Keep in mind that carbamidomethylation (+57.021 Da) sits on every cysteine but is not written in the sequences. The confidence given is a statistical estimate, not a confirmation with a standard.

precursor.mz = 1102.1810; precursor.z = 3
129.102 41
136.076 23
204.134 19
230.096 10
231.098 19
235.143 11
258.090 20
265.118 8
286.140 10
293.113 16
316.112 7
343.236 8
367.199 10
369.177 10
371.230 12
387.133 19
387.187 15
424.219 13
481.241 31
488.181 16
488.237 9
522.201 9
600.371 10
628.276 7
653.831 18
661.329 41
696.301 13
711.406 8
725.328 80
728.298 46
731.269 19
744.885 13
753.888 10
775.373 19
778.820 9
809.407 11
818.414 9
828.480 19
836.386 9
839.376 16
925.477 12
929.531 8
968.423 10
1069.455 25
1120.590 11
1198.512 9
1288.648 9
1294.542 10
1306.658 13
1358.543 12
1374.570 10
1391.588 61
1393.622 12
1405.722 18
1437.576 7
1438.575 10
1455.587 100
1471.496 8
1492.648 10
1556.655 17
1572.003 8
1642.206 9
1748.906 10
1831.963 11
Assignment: IKETKEVYEGEVTELTPCETENPM[Oxidation]GGYGK
Reliability: 0.99
Mods: oxidation on M24; Elemental formula: C141H222N34O53S2; Theoretical neutral mass: 3303.5163 Da; Precursor error: +1.5 ppm; Matched intensity: 91%; From protein: RuvB-like 1 (RUVBL1, Q9Y265); Protein's organism: Homo sapiens; Neutral mass: 3303.521 Da; Residues whose order the peaks leave open: I1-E3, T4-K5, E6-V7, Y8-E9, G10-E11, G28-K29
Fragment annotation:
  1455.587 y13+
  725.328 y7+
  1391.588 y13-CH4SO+
  728.298 y13++
  129.102 y1-H2O+
  661.329 y7-CH4SO+
  481.241 y5+
  1069.455 y10+
  136.076 Y immonium
  258.090 internal-PC
  231.098 internal-ET
  204.134 y2+
  731.269 internal-PCETEN
  775.373 y8-CH4SO+
  387.133 internal-PCE
  828.480 b7+
  1405.722 b12+
  653.831 b11++
  1556.655 y14+
  488.181 internal-TPCE
  839.376 y8+
  293.113 internal-YE
  387.187 internal-GEVT
  744.885 b13-H2O++
  424.219 y4+
  696.301 y13-CH4SO++
  1306.658 b11+
  925.477 b16++
  1358.543 y12+
  371.230 b3+
  809.407 b14-H2O++
  1120.590 b9+
  1294.542 y12-CH4SO+
  1748.906 b15+
  230.096 internal-PC-CO
  367.199 y3+
  286.140 internal-GEV
  968.423 y9+
  1438.575 y13-NH3+
  600.371 b5+
  753.888 b13++
  1492.648 y14-CH4SO+
  1288.648 b11-H2O+
  1198.512 y11+
  818.414 b14++
  778.820 y14++
  522.201 internal-PM[Oxidation]GGY
  488.237 internal-ETKE
  265.118 internal-YE-CO
  343.236 a3+
  711.406 b6-H2O+
  316.112 internal-EGE
  628.276 y6+
  1437.576 y13-H2O+

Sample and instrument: The sample was taken from Homo sapiens. Recorded for this sample: clinical group: histologically normal; time: fetal; material: ovary; extract: basic reversed-phase peptide fractionation; method: basic reversed-phase fractionation, LTQ Orbitrap Elite; fraction: 16. Proteins were proteolysed with trypsin. Fragmentation was carried out by HCD.